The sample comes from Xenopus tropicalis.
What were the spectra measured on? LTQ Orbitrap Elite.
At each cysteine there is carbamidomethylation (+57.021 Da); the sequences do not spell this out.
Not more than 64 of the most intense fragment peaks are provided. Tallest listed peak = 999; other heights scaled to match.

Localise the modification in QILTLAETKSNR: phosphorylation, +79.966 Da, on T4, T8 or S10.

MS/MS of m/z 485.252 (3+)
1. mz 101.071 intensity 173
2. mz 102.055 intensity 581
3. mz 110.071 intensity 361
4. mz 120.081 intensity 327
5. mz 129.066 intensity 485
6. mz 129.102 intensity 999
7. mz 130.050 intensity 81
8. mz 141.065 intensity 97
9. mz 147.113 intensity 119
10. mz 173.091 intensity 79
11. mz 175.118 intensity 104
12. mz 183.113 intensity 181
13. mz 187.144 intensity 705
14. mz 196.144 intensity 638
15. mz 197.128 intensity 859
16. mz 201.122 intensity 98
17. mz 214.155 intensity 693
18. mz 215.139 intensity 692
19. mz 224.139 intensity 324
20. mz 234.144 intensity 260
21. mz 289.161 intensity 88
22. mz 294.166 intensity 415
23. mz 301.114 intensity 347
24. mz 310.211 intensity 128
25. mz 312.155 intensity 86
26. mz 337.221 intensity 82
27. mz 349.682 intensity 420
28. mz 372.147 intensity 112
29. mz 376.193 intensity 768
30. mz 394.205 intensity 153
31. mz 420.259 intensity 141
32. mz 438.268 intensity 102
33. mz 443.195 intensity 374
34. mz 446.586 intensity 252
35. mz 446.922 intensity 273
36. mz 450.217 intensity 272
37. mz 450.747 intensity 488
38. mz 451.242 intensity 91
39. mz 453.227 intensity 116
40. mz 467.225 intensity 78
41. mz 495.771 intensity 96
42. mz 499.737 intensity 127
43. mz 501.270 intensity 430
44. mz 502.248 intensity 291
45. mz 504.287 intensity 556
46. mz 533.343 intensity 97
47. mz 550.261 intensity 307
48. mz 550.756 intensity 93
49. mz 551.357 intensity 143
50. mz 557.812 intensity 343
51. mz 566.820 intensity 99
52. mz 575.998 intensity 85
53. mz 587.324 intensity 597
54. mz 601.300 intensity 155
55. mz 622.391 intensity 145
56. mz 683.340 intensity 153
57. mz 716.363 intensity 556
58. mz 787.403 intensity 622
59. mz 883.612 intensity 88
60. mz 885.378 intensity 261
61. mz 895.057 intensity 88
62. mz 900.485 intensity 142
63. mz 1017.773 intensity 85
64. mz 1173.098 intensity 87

T8 accounts for y3 at 376.193 and y4 at 504.287, which S10 cannot do. A modification at T8 accounts for y7++ at 443.195, y8++ at 499.737 and y7 at 885.378, whereas one at T4 does not. The modification is placed on T8, which gives QILTLAET[Phospho]KSNR.

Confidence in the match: very high, 99%
Annotated peaks:
a1	101.071
imm E	102.055
y1	175.118
LT-CO internal	187.144
LT-H2O internal	197.128
a2	214.155
LT internal	215.139
b2-H2O	224.139
y2	289.161
y5-H3PO4++	294.166
b3-H2O	337.221
y3	376.193
y7-H3PO4++	394.205
b4-H2O	438.268
y7++	443.195
y8-H3PO4++	450.747
y8-H3PO4++ iso1	451.242
y8++	499.737
y9-H3PO4++	501.270
y4	504.287
y9++	550.261
y9++ iso1	550.756
b5-H2O	551.357
y10-H3PO4++	557.812
y5-H3PO4	587.324
b6-H2O	622.391
y6-H3PO4	716.363
y7-H3PO4	787.403
y7	885.378
y8-H3PO4	900.485